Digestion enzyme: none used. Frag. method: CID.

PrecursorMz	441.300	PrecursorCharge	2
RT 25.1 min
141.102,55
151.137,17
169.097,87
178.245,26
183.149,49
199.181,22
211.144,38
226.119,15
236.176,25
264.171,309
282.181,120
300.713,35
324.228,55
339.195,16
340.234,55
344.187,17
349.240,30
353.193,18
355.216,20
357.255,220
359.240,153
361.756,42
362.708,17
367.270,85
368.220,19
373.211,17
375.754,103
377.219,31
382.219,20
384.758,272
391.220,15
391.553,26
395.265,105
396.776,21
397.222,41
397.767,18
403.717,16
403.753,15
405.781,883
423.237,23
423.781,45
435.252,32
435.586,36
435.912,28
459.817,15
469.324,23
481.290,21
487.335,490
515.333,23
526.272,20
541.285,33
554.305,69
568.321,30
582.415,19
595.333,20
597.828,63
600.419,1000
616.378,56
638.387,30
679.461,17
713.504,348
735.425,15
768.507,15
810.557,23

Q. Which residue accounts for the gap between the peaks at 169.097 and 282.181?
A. Between the peaks lies a gap of 113.084, matching leucine or isoleucine (L/I), for which the residue mass is 113.084.

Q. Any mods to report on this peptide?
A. Modifications to report: none.

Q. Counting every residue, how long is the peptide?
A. 8 amino acid residues.

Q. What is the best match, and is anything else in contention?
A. APILKRAL
Chance of being right: 99%

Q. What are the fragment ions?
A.
m/z 141.102: a2
m/z 169.097: b2
m/z 183.149: int(PI-CO)
m/z 211.144: int(PI)
m/z 264.171: b3-H2O
m/z 282.181: b3
m/z 300.713: y5++
m/z 324.228: int(PIL)
m/z 340.234: b6++
m/z 357.255: y6++
m/z 359.240: y3
m/z 367.270: a4
m/z 375.754: b7++
m/z 395.265: b4
m/z 405.781: y7++
m/z 469.324: y4-H2O
m/z 487.335: y4
m/z 600.419: y5
m/z 679.461: b6
m/z 713.504: y6
m/z 810.557: y7
Probable co-eluting peptide: RPNLSHTGRGIL [z=3] - b4 481.290, y5 515.333, b5 568.321, y6 616.378